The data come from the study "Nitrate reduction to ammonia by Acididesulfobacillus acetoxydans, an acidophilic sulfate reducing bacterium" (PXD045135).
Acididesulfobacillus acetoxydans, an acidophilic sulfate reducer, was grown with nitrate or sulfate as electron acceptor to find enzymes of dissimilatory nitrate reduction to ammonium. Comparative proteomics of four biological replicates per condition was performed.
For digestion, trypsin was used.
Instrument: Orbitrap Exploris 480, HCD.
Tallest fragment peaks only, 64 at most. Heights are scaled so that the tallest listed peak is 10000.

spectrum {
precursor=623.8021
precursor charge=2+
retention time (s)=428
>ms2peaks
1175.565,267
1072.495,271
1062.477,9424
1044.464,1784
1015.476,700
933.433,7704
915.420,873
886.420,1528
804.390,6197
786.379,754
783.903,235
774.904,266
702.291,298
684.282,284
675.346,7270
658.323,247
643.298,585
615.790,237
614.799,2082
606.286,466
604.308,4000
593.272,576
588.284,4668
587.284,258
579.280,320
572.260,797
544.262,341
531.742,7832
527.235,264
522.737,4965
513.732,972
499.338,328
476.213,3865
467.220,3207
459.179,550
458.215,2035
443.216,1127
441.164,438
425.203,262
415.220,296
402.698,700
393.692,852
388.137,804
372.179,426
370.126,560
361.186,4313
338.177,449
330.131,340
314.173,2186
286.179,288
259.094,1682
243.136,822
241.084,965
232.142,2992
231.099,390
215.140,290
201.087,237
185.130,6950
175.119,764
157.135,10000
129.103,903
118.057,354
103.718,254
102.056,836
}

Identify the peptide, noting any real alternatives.
ALEEEAKDEGR
Estimated probability: 0.99
Competing matches: none

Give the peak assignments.
y1 (175.119); y2 (232.142); y3 (361.186); y4 (476.213); y5 (604.308); y6 (675.346); y6++ (338.177); y7 (804.390); y7++ (402.698); y8 (933.433); y8++ (467.220); y9 (1062.477); y9++ (531.742); y10 (1175.565); y10++ (588.284); b2 (185.130); b3 (314.173); b4 (443.216); b5 (572.260); b6 (643.298); b8 (886.420); b10 (1072.495); y5-NH3 (587.284); y6-NH3 (658.323); y7-H2O (786.379); y7-H2O++ (393.692); y8-H2O (915.420); y8-H2O++ (458.215); y9-H2O (1044.464); y9-H2O++ (522.737); y10-H2O++ (579.280); b4-H2O (425.203); a2 (157.135); a3 (286.179); a4 (415.220); a5 (544.262); precursor-H2O++ (614.799); internal EA (201.087); internal LE-CO (215.140); internal EE-CO (231.099); internal EE-H2O (241.084); internal LE (243.136); internal EE (259.094); internal EEA (330.131); internal EEE-H2O (370.126); internal LEE (372.179); internal EEE (388.137); Imm-E (102.056)

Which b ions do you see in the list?
b2, b3, b4, b5, b6, b8 and b10.

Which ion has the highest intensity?
The annotation at m/z 157.135 is a2, which stands for the first 2 residues (AL), charge 1+, minus CO.

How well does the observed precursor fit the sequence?
Compared with the calculated m/z (623.7991), the error amounts to +4.8 ppm.

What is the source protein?
Rpn family recombination-promoting nuclease/putative transposase (DEACI_0246, A0A8S0X2Z1), residues 226 to 236.